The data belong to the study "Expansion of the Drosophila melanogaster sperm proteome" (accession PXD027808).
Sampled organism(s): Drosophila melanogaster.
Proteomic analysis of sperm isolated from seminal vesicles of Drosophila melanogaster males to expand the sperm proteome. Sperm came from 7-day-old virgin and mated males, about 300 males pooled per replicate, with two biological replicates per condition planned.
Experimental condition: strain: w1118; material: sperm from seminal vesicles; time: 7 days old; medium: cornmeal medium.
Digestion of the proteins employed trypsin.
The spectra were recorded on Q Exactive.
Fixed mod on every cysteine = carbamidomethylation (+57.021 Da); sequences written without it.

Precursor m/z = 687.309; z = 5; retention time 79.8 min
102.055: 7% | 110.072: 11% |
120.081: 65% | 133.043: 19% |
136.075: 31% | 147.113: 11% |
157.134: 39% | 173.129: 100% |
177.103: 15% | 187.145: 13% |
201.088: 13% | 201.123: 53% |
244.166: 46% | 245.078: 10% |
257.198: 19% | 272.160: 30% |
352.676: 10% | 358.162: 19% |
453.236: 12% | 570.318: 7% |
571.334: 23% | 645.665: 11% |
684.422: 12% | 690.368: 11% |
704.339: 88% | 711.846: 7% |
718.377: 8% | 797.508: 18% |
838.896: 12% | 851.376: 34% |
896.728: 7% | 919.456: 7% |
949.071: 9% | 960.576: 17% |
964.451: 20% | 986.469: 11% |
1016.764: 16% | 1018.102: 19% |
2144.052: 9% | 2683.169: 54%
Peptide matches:
- SLAIGFCPSHDGGYFM[Oxidation]YDCQEKDHPLFPK (60%)
Annotated peaks:
102.055: 7% imm. E | 110.072: 11% imm. H |
120.081: 65% imm. F | 133.043: 19% imm. C(cam) |
136.075: 31% imm. Y | 147.113: 11% y(1) |
157.134: 39% unassigned | 173.129: 100% a(2) |
177.103: 15% unassigned | 187.145: 13% unassigned |
201.088: 13% unassigned | 201.123: 53% b(2) |
244.166: 46% y(2) | 245.078: 10% unassigned |
257.198: 19% unassigned | 272.160: 30% b(3) |
352.676: 10% unassigned | 358.162: 19% unassigned |
453.236: 12% unassigned | 570.318: 7% unassigned |
571.334: 23% unassigned | 645.665: 11% unassigned |
684.422: 12% unassigned | 690.368: 11% unassigned |
704.339: 88% unassigned | 711.846: 7% unassigned |
718.377: 8% unassigned | 797.508: 18% unassigned |
838.896: 12% y(13)^2+ | 851.376: 34% unassigned |
896.728: 7% unassigned | 919.456: 7% unassigned |
949.071: 9% unassigned | 960.576: 17% unassigned |
964.451: 20% unassigned | 986.469: 11% unassigned |
1016.764: 16% y(25)^3+ | 1018.102: 19% unassigned |
2144.052: 9% unassigned | 2683.169: 54% unassigned